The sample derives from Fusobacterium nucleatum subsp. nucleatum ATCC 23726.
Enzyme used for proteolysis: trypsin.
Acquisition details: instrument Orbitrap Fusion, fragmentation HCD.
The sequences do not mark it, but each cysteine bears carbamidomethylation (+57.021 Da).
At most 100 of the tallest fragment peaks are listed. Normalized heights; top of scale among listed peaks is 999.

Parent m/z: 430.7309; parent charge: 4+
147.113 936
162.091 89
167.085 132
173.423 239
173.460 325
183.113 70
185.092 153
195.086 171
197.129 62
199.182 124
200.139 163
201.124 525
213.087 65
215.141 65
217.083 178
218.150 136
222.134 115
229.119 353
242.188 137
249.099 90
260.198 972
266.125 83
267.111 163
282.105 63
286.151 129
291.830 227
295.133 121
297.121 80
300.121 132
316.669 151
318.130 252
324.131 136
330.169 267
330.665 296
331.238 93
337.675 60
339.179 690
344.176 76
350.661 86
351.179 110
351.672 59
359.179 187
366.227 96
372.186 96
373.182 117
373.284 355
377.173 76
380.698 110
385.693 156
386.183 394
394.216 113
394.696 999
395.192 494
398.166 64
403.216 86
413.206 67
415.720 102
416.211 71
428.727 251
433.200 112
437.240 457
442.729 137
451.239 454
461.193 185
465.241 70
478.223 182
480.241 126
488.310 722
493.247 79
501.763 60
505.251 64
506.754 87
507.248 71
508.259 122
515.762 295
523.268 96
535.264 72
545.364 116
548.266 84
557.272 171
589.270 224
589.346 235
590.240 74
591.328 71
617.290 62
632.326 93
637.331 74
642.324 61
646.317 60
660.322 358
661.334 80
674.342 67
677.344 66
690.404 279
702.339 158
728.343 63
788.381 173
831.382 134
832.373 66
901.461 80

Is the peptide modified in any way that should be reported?
No modifications to list.

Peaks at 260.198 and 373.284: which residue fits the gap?
The observed gap, 113.086, agrees with the residue mass of leucine or isoleucine (L/I), 113.084.

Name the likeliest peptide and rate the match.
AKGHEHQLETTDILK
Estimated confidence: 99%

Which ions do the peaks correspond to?
y1 (147.11), b2-NH3 (183.11), internal-GH (195.09), b2 (200.14), internal-DI-CO (201.12), internal-TD (217.08), internal-DI (229.12), y2-H2O (242.19), internal-HE-H2O (249.10), y2 (260.20), internal-HQ (266.13), internal-HE (267.11), internal-TTD-H2O (300.12), internal-TTD (318.13), internal-GHE (324.13), internal-TDI (330.17), b6++ (330.67), b9+++ (344.18), a4 (366.23), y3 (373.28), b7-H2O++ (385.69), b7-NH3++ (386.18), b4 (394.22), b7++ (394.70), b8-NH3++ (442.73), b8++ (451.24), internal-GHEH (461.19), y4 (488.31), b5-H2O (505.25), b9-H2O++ (506.75), b9-NH3++ (507.25), b9++ (515.76), b5 (523.27), b10-H2O++ (557.27), y5 (589.35), a6 (632.33), b6 (660.32), y6 (690.40), b7 (788.38), b8 (901.46)

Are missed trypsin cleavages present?
The chain stayed uncut after K2, which makes 1.